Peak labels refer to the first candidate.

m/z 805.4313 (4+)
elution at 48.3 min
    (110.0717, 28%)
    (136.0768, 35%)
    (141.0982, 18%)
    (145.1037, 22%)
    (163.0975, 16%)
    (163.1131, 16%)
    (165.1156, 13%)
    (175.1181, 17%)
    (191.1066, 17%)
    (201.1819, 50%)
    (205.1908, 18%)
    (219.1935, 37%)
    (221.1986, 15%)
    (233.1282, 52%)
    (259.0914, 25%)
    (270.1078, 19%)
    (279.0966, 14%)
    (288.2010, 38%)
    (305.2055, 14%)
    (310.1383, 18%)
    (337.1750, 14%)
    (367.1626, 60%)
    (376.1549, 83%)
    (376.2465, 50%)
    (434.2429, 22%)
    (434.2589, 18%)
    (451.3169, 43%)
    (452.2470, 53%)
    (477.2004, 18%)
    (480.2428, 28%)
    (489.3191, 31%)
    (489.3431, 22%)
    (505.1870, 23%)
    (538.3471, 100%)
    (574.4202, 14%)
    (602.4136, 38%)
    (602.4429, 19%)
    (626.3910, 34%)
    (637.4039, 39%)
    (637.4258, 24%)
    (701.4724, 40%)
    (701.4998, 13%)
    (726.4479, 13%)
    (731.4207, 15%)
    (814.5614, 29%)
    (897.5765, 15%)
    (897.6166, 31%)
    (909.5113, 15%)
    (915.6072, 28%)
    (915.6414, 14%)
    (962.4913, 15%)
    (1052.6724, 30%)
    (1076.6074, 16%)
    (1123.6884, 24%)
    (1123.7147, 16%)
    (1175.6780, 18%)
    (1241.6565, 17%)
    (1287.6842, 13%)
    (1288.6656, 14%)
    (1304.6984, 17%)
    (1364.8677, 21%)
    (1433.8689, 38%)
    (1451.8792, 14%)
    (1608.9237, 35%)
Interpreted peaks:
451.3169: y1
538.3471: y2
637.4258: y3
1288.6656: y8
376.2465: b1
489.3431: b2
602.4136: b3
701.4998: b4
814.5614: b5
915.6072: b6
1052.6724: b7
1123.7147: b8
626.3910: b9++
1364.8677: b10
1451.8792: b11
726.4479: b11++
909.5113: b15++
897.6166: b6-H2O
1433.8689: b11-H2O
574.4202: a3
270.1078: PDG internal
310.1383: PPD internal
367.1626: PPDG internal
376.1549: PYD internal
480.2428: PPDGI internal
505.1870: PYDE internal
110.0717: immonium H
136.0768: immonium Y
Candidate: [iTRAQ8plex]-ALIVLTHAQLSPPDGIPYDEFVSK[iTRAQ8plex]
Confidence: 0.99
Other contenders: nothing close
Monoisotopic mass: 3217.7848 Da | Precursor error: -27.5 ppm | Intensity explained: 51% | Cleavages seen: 16 of 23 | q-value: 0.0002 | Measured neutral mass: 3217.696 Da | Stretches of unproven order: P12-G15, P17-F21

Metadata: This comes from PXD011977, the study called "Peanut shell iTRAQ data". Sample origin: Arachis hypogaea. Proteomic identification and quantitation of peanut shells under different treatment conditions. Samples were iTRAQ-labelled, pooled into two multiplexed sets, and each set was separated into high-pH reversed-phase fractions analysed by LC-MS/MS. Experimental condition: run type: fraction series; material: shell; extract: high-pH reversed-phase peptide fraction; itraq channels: mixed treatment conditions. Peptides were produced with trypsin as the protease. Instrument = TripleTOF 5600.